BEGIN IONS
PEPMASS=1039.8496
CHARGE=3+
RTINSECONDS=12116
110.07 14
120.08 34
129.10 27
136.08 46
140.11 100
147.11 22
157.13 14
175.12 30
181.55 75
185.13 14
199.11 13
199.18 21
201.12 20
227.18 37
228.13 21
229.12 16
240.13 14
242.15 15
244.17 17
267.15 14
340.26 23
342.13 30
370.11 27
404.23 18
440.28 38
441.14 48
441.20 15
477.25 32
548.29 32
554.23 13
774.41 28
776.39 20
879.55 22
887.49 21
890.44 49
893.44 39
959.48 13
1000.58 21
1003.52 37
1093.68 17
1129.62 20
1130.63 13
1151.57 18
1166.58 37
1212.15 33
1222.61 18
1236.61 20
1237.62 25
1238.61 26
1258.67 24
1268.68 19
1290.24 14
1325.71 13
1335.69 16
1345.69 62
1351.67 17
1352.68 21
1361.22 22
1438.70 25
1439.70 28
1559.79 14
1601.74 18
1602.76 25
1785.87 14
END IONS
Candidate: none found
Measured neutral mass: 3116.527 Da

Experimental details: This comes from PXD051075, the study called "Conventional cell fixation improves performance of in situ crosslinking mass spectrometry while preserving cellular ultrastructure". Organisms in this study: Escherichia coli and Homo sapiens. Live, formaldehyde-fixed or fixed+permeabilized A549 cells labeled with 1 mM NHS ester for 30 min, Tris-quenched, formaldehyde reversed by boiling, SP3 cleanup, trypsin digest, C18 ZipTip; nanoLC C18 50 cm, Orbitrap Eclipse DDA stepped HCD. Sample details: strain: A549; material: cells; treatment: 4% formaldehyde fixation; dose: 1 mM labeling reagent; time: 30 min labeling; medium: Ham's F-12K with 10% FBS. The proteins had been digested by trypsin. Measured on Orbitrap Eclipse (HCD).